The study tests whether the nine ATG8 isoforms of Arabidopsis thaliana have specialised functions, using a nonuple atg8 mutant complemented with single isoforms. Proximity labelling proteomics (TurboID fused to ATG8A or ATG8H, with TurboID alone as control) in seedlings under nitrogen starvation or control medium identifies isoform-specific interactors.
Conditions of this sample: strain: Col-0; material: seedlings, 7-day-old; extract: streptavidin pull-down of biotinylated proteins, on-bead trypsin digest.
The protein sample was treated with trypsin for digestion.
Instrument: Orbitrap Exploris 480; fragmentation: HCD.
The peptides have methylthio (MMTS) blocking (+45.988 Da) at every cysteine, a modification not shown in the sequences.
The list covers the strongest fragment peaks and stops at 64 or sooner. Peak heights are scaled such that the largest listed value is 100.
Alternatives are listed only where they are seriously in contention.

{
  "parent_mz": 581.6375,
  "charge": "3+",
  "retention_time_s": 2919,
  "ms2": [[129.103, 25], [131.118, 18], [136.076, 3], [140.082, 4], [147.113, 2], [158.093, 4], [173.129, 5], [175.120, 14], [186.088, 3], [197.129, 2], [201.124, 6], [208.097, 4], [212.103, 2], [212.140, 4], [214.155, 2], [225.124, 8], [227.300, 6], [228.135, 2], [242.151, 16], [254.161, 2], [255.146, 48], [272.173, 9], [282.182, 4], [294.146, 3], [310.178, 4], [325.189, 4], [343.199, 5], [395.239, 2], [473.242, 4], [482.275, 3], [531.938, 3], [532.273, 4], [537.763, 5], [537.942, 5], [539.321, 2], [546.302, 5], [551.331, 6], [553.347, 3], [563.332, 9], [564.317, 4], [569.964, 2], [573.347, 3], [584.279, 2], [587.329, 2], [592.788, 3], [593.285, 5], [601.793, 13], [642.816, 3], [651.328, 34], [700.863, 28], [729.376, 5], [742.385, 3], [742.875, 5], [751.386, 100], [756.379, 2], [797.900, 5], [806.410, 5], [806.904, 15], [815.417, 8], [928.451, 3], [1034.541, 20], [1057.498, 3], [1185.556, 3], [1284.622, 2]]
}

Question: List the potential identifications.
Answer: LQTVVQENEELRER
Est. probability: 99%

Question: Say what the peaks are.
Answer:
175.120 → y1
573.347 → y4
473.242 → y7 2+
537.763 → y8 2+
601.793 → y9 2+
651.328 → y10 2+
700.863 → y11 2+
751.386 → y12 2+
815.417 → y13 2+
242.151 → b2
343.199 → b3
158.093 → y1-NH3
928.451 → y7-NH3
1057.498 → y8-NH3
1185.556 → y9-NH3
592.788 → y9-H2O 2+
593.285 → y9-NH3 2+
1284.622 → y10-NH3
642.816 → y10-NH3 2+
742.385 → y12-H2O 2+
742.875 → y12-NH3 2+
806.410 → y13-H2O 2+
806.904 → y13-NH3 2+
225.124 → b2-NH3
325.189 → b3-H2O
214.155 → a2
173.129 → int TV-CO
201.124 → int TV
228.135 → int VQ

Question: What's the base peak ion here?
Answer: The peak at m/z 751.386 comes from y12 2+, that is, the last 12 residues (TVVQENEELRER), charge 2+.

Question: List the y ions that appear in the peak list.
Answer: y1, y4, y7, y8, y9, y10, y11, y12 and y13.

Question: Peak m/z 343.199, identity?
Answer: You are looking at b3 at m/z 343.199, which corresponds to the first 3 residues (LQT), charge 1+.

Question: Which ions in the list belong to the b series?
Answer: b2 and b3.